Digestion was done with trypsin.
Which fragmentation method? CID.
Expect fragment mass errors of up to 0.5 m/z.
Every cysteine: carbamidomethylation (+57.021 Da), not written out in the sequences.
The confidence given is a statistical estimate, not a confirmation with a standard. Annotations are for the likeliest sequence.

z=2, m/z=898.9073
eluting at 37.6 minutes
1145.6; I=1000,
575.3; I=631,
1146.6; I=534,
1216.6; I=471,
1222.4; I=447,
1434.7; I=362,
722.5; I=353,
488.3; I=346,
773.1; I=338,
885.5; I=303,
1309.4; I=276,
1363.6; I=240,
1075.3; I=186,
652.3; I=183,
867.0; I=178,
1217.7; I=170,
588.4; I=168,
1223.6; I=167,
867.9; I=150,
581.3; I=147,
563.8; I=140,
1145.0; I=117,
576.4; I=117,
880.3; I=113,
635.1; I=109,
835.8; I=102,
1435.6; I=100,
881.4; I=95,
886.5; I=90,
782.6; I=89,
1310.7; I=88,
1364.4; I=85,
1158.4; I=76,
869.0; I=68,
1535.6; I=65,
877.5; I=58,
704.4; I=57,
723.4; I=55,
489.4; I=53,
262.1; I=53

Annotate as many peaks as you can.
{"262.1": "y2", "488.3": "y4", "575.3": "y5", "722.5": "y6", "885.5": "y7", "1145.6": "y9", "1216.6": "y10", "1363.6": "y11", "1434.7": "y12", "581.3": "b5", "652.3": "b6", "1075.3": "b9", "1222.4": "b10", "1309.4": "b11", "1535.6": "b13", "704.4": "y6-H2O", "635.1": "b6-NH3", "489.4": "y4 M+1", "576.4": "y5 M+1", "723.4": "y6 M+1", "886.5": "y7 M+1", "1146.6": "y9 M+1", "1217.7": "y10 M+1", "1364.4": "y11 M+1", "1435.6": "y12 M+1"}

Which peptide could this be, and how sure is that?
YAQAM(+15.99)APYYFSPESR
How sure: firm, 99%

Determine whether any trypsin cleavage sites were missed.
Count: 0.